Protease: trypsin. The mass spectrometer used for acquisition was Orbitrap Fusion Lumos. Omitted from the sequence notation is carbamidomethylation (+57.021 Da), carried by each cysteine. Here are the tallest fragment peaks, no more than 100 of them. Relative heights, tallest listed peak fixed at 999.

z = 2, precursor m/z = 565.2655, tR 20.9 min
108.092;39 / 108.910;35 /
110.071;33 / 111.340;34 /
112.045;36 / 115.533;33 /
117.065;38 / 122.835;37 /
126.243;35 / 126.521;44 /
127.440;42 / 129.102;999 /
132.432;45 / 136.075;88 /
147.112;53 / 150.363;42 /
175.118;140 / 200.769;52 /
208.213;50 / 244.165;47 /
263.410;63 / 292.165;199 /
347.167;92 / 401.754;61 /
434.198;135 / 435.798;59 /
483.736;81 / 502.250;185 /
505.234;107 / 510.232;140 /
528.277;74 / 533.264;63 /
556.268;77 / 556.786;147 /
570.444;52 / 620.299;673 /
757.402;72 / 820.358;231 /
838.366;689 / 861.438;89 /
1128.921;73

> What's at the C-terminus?
Arginine [R].

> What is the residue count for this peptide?
It has 9 residues.

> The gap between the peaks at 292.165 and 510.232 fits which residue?
The gap equals 218.067 and corresponds to tryptophan (W) with dioxidation, which has a residue mass of 218.069.

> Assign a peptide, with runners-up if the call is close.
YKW[+31.9898]SVSGDR
Probability: 90%

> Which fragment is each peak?
Y immonium (136.075) | y1 (175.118) | b2 (292.165) | y3 (347.167) | y4 (434.198) | y8^2 (483.736) | b3 (510.232) | y5 (533.264) | y6 (620.299) | y7-H2O (820.358) | y7 (838.366)

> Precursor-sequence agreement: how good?
The deviation from the calculated m/z of 565.2673 is -3.1 ppm.

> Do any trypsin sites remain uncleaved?
The number of missed sites is 1: after K2.

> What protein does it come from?
OmpA/MotB domain protein (Fjoh_0697, A5FM39), residues 185 to 193.

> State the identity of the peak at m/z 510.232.
m/z 510.232 represents b3, namely the first 3 residues (YKW), charge 1+.